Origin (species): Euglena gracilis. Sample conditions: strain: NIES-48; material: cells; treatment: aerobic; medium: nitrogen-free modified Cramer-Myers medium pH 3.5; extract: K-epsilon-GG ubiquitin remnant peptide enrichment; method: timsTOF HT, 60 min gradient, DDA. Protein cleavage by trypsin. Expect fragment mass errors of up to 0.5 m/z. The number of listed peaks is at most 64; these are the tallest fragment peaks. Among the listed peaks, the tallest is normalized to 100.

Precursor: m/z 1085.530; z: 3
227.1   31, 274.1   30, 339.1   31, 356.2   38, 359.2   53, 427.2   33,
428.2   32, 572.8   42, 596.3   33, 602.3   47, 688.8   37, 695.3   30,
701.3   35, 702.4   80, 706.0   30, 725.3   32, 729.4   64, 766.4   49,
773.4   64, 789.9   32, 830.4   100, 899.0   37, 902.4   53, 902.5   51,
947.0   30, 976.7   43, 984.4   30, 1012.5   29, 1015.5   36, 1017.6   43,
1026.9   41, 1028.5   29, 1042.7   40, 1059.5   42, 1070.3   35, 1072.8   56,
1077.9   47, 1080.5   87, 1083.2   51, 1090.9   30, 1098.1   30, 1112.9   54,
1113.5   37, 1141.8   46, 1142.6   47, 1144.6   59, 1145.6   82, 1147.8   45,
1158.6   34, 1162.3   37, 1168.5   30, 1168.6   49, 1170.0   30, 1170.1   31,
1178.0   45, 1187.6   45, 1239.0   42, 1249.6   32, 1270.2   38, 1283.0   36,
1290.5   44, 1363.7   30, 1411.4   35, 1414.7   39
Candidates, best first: {"LELAQFAELEAFSQFASDLDQATQNQLAR": 0.90}
Modifications: none; Monoisotopic mass: 3253.5891 Da; Share of listed intensity explained: 27%; From protein: ATP synthase subunit alpha, chloroplastic (atpA, P30392); Residues: 385-413; Precursor neutral mass: 3253.568 Da; Residues whose order the peaks leave open: L1-L3, Q5-F6, E10-F12, S13-Q14, F15-D20, Q21-A22, Q24-Q26, L27-R29
Annotated peaks:
227.1   31 unknown, 274.1   30 unknown, 339.1   31 unknown, 356.2   38 b3+, 359.2   53 y3+, 427.2   33 b4+,
428.2   32 unknown, 572.8   42 unknown, 596.3   33 unknown, 602.3   47 unknown, 688.8   37 unknown, 695.3   30 unknown,
701.3   35 unknown, 702.4   80 b6+, 706.0   30 unknown, 725.3   32 unknown, 729.4   64 y6+, 766.4   49 unknown,
773.4   64 b7+, 789.9   32 b14++, 830.4   100 y7+, 899.0   37 unknown, 902.4   53 b8+, 902.5   51 unknown,
947.0   30 y17++, 976.7   43 unknown, 984.4   30 unknown, 1012.5   29 y9-NH3+, 1015.5   36 b9+, 1017.6   43 unknown,
1026.9   41 unknown, 1028.5   29 unknown, 1042.7   40 unknown, 1059.5   42 unknown, 1070.3   35 unknown, 1072.8   56 unknown,
1077.9   47 unknown, 1080.5   87 unknown, 1083.2   51 unknown, 1090.9   30 unknown, 1098.1   30 unknown, 1112.9   54 unknown,
1113.5   37 b20++, 1141.8   46 unknown, 1142.6   47 unknown, 1144.6   59 y10+ or b10+, 1145.6   82 unknown, 1147.8   45 unknown,
1158.6   34 unknown, 1162.3   37 unknown, 1168.5   30 unknown, 1168.6   49 unknown, 1170.0   30 unknown, 1170.1   31 unknown,
1178.0   45 unknown, 1187.6   45 unknown, 1239.0   42 unknown, 1249.6   32 unknown, 1270.2   38 unknown, 1283.0   36 unknown,
1290.5   44 unknown, 1363.7   30 unknown, 1411.4   35 unknown, 1414.7   39 y25++